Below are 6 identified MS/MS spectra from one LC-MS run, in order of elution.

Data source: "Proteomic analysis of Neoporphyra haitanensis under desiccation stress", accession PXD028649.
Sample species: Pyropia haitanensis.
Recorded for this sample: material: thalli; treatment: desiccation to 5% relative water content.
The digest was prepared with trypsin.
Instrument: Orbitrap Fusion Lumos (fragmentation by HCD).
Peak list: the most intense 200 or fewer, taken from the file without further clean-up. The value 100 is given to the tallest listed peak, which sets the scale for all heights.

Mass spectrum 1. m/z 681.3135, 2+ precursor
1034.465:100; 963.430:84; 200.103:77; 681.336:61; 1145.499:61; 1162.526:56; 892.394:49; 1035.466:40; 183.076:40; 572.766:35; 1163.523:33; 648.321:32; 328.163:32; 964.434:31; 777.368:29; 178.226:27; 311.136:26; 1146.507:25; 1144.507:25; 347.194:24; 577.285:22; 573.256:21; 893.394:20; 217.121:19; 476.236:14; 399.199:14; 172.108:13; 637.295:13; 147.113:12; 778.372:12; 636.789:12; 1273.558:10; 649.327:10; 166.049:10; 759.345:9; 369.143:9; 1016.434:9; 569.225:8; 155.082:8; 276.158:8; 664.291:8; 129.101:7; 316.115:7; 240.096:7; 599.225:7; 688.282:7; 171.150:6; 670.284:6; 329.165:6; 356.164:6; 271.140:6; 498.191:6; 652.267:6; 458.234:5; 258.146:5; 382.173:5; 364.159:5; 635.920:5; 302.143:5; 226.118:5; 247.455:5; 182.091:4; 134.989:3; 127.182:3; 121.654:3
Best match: AQQAADEATEAEK
Match confidence: 0.99
Modifications: none
Matched intensity: 81%
Bonds covered: 11 of 12
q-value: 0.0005
Fragment annotation:
- 1034.465: y10
- 963.430: y9
- 200.103: b2
- 1145.499: y11-NH3
- 1162.526: y11
- 892.394: y8
- 1035.466: y10 13C
- 183.076: b2-NH3
- 572.766: y11-H2O++
- 1163.523: y11 13C
- 648.321: y6
- 328.163: b3
- 964.434: y9 13C
- 777.368: y7
- 311.136: b3-NH3
- 1146.507: y11-NH3 13C
- 1144.507: y11-H2O
- 347.194: y3
- 577.285: y5
- 573.256: y11-NH3++
- 893.394: y8 13C
- 476.236: y4
- 399.199: b4
- 172.108: a2
- 637.295: y12-H2O++ 13C
- 147.113: y1
- 778.372: y7 13C
- 636.789: y12-H2O++
- 1273.558: y12-NH3
- 649.327: y6 13C
- 759.345: y7-H2O
- 276.158: y2
- 129.101: y1-H2O
- 316.115: int ADE
- 329.165: b3 13C
- 271.140: int QAA
- 258.146: y2-H2O
- 382.173: b4-NH3
- 182.091: b2-H2O

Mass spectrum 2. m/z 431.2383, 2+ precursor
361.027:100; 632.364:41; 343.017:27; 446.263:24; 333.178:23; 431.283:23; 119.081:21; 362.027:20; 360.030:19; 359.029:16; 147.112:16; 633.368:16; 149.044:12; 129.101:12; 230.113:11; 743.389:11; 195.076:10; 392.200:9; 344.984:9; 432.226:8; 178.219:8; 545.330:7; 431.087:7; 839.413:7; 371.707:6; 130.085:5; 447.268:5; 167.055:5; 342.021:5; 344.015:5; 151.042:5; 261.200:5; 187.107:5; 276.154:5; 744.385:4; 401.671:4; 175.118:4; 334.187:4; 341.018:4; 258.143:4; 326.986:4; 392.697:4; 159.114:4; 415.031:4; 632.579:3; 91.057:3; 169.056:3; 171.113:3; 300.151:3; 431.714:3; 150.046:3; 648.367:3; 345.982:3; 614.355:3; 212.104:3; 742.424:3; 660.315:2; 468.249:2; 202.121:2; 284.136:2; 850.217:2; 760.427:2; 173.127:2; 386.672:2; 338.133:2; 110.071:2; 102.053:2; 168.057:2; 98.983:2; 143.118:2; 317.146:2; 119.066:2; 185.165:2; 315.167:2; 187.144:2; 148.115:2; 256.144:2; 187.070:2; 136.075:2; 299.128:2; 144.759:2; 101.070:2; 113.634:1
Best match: TQSVLGEK
Match confidence: 0.99
Modifications: none
Matched intensity: 32%
Bonds covered: 7 of 7
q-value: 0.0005
Fragment annotation:
- 632.364: y6
- 446.263: y4
- 333.178: y3
- 147.112: y1
- 633.368: y6 13C
- 129.101: y1-H2O
- 230.113: b2
- 743.389: y7-NH3
- 545.330: y5
- 371.707: y7-H2O++
- 130.085: y1-NH3
- 447.268: y4 13C
- 276.154: y2
- 258.143: y2-H2O
- 614.355: y6-H2O
- 212.104: b2-H2O
- 202.121: a2
- 760.427: y7
- 317.146: b3
- 315.167: y3-H2O
- 148.115: y1 13C
- 101.070: imm. Q

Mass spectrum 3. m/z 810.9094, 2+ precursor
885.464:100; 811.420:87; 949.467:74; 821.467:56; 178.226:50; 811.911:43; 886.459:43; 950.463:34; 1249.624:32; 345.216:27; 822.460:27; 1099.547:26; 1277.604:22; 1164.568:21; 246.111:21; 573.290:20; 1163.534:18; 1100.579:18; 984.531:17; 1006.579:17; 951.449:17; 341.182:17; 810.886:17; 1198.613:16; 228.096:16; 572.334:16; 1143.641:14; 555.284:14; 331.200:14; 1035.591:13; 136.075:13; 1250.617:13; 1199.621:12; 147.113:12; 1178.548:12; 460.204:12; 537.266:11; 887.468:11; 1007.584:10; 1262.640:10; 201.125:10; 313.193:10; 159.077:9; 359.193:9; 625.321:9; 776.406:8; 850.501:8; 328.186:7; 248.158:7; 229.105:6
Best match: TGSIVDVPVGM(ox)GM(ox)LGR
Match confidence: 0.90
Modifications: oxidation on M11 and oxidation on M13
Matched intensity: 34%
Bonds covered: 6 of 15
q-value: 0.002
Fragment annotation:
- 885.464: y9-CH4SO
- 949.467: y9
- 950.463: y9 13C
- 246.111: b3
- 573.290: b6
- 1163.534: y11
- 984.531: y10-CH4SO
- 341.182: b4-H2O
- 228.096: b3-H2O
- 555.284: b6-H2O
- 331.200: a4
- 1262.640: y12
- 159.077: b2
- 359.193: b4
- 328.186: int IVD

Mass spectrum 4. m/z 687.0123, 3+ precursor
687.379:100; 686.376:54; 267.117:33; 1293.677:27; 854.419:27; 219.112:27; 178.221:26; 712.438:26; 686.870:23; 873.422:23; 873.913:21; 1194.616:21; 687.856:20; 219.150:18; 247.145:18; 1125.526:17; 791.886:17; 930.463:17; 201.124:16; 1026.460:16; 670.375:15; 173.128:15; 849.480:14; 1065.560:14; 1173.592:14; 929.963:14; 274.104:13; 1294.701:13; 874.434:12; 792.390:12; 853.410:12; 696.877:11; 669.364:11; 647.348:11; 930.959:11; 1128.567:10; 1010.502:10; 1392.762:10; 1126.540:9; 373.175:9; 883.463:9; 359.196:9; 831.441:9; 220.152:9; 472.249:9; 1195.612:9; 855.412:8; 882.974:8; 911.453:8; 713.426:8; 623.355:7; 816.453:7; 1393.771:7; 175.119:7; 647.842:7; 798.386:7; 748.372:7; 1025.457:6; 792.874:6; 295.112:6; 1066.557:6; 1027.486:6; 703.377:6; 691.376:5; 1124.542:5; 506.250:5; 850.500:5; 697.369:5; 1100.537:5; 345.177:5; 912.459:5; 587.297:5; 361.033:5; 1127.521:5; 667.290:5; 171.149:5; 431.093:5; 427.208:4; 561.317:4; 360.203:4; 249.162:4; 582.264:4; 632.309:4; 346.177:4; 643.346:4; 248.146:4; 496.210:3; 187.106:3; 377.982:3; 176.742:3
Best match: YMSADVVVESEHPVLIDR
Match confidence: 0.90
Modifications: none
Matched intensity: 22%
Bonds covered: 8 of 17
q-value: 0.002
Fragment annotation:
- 267.117: a2
- 1293.677: y11
- 712.438: y6
- 1194.616: y10
- 849.480: y7
- 1065.560: y9
- 274.104: int SAD
- 696.877: y12++
- 647.348: y11++
- 1392.762: y12
- 373.175: int SADV
- 1195.612: y10 13C
- 882.974: y16++
- 1393.771: y12 13C
- 175.119: y1
- 295.112: b2
- 1066.557: y9 13C
- 667.290: b6

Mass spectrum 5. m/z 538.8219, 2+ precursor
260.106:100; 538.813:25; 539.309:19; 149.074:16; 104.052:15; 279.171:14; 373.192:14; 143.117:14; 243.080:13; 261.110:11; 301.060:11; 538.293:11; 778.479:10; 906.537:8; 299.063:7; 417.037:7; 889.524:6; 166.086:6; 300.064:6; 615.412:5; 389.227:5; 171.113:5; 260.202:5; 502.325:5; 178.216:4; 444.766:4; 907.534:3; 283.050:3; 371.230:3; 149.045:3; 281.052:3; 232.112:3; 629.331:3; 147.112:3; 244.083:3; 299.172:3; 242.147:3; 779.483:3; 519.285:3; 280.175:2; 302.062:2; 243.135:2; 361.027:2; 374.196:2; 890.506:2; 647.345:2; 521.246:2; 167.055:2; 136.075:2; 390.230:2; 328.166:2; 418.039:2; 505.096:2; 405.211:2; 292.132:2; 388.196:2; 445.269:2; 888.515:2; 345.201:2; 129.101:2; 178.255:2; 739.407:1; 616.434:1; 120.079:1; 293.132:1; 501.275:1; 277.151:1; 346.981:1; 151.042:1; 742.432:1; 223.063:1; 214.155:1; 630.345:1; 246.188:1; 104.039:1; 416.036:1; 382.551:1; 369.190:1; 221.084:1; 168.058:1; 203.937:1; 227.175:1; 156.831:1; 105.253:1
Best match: AVQYLLEIK
Match confidence: 0.99
Modifications: none
Matched intensity: 16%
Bonds covered: 6 of 8
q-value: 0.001
Fragment annotation:
- 143.117: a2
- 778.479: y6
- 906.537: y7
- 615.412: y5
- 171.113: b2
- 260.202: y2
- 502.325: y4
- 444.766: y7-H2O++
- 907.534: y7 13C
- 371.230: y3-H2O
- 147.112: y1
- 299.172: b3
- 779.483: y6 13C
- 136.075: imm. Y
- 445.269: y7-H2O++ 13C
- 888.515: y7-H2O

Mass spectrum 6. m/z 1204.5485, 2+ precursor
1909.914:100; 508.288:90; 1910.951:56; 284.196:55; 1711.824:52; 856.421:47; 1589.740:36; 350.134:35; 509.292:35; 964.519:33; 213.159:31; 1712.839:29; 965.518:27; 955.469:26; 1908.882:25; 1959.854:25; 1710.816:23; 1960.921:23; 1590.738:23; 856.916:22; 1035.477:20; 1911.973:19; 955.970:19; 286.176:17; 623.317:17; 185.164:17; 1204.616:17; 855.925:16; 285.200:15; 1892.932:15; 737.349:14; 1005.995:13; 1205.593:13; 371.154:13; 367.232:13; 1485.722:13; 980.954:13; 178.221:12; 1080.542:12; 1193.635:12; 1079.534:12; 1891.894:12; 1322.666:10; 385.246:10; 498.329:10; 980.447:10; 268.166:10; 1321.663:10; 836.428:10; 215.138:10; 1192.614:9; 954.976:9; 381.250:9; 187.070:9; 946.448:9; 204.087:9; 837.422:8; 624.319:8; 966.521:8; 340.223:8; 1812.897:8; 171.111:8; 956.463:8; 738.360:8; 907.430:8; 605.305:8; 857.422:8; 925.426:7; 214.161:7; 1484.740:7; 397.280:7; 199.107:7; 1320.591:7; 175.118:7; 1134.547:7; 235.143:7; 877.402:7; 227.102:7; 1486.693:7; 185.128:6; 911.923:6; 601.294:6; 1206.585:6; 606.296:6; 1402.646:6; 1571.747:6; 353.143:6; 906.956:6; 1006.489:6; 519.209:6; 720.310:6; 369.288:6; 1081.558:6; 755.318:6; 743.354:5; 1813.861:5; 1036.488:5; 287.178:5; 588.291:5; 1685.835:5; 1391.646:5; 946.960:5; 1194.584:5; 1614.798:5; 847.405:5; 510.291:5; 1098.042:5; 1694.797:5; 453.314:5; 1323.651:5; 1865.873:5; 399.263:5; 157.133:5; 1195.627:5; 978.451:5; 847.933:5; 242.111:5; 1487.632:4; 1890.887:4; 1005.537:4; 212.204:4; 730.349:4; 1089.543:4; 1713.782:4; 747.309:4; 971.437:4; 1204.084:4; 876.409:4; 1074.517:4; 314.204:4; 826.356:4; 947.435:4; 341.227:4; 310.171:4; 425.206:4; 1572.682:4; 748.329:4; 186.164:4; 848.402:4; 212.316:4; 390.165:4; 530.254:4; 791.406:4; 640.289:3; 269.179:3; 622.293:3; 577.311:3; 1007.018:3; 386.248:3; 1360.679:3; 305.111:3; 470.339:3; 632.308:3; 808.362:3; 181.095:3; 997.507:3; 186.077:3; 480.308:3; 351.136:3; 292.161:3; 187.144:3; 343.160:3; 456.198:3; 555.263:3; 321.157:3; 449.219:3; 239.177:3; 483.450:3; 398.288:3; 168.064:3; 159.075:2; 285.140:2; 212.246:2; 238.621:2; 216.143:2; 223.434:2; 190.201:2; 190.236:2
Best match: GEYVPGSEPTADAVGTFEAGYKY
Match confidence: 0.90
Modifications: none
Matched intensity: 13%
Bonds covered: 14 of 22
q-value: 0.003
Fragment annotation:
- 1589.740: y15
- 350.134: b3
- 1959.854: y19
- 1590.738: y15 13C
- 1035.477: y9
- 980.954: y19++ 13C
- 980.447: y19++
- 187.070: b2
- 1320.591: y12
- 1134.547: y10
- 877.402: y7
- 601.294: y5
- 1571.747: y15-H2O
- 1036.488: y9 13C
- 1391.646: y13
- 978.451: y8
- 730.349: y6
- 971.437: y19-H2O++
- 310.171: y2
- 530.254: y4
- 351.136: b3 13C
- 159.075: a2
Probably mixed in: LVALTPTPEYELDKVNNGLYR (2+, m/z 1203.14): y1 175.118, b2 213.159, b3 284.196, b4 397.280, b5 498.329, y4 508.288